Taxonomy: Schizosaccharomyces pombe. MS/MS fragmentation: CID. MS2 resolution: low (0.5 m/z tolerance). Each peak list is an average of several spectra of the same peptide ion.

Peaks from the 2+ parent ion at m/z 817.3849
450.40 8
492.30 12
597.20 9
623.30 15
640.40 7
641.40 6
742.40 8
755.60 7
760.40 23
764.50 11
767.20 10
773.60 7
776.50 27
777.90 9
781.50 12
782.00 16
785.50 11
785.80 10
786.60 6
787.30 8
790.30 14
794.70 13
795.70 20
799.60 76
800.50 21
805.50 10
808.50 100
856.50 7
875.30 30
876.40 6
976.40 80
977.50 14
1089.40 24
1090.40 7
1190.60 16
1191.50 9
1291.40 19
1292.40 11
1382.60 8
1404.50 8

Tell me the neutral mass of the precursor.
That works out to 1632.755 Da: (m/z − 1.00728) × 2.

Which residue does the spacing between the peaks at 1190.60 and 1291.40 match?
The match is threonine (T): gap 100.80, residue mass 101.05.

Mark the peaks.
y4 450.40
y5 597.20
b6-H2O 640.40
y6 760.40
precursor-H2O(2+) 808.50
b8-H2O 856.50
y7 875.30
y7 M+1 876.40
y8 976.40
y8 M+1 977.50
y9 1089.40
y9 M+1 1090.40
y10 1190.60
y10 M+1 1191.50
y11 1291.40
y11 M+1 1292.40
b12-H2O 1382.60
y12 1404.50

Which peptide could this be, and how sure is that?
{"QTITTLTDYM(ox)TDSK": "firm"}

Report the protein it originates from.
Extragenic suppressor of kinetochore protein 1 (ekc1, O74511), residues 256 to 269.

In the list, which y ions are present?
y4, y5, y6, y7, y8, y9, y10, y11 and y12.